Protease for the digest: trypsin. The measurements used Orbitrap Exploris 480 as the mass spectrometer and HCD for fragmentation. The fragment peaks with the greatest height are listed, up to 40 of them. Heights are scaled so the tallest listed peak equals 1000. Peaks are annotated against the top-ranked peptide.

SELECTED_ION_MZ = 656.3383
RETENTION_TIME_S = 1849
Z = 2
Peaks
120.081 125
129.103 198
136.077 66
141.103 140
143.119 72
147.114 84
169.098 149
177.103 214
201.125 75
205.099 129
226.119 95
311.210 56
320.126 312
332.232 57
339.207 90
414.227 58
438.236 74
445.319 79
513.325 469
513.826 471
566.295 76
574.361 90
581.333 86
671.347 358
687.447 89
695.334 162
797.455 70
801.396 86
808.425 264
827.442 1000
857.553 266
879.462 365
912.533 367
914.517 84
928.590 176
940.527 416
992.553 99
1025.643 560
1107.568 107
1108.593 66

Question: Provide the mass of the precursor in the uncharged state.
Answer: Result 1310.662 Da; calc: (m/z − 1.00728) × 2.

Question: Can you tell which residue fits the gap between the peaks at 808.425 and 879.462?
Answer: Gap 71.037: alanine (A), residue mass 71.037.

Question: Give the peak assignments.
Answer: y1 +K (147.11); y4 +AGY (438.24); y5 +Q (566.30); y6 +E (695.33); y7 +L (808.43); y8 +A (879.46); y9 +L (992.55); y10 +D (1107.57); b2 +GF (205.10); b3 +D (320.13); y1-H2O (129.10); a2 (177.10); imm F (120.08); imm Y (136.08)

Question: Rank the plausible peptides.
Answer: GFDLALEQAGYK
Probability correct: 99%
Other possibilities: none

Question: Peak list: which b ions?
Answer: b2 and b3.

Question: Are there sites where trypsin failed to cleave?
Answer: No, none.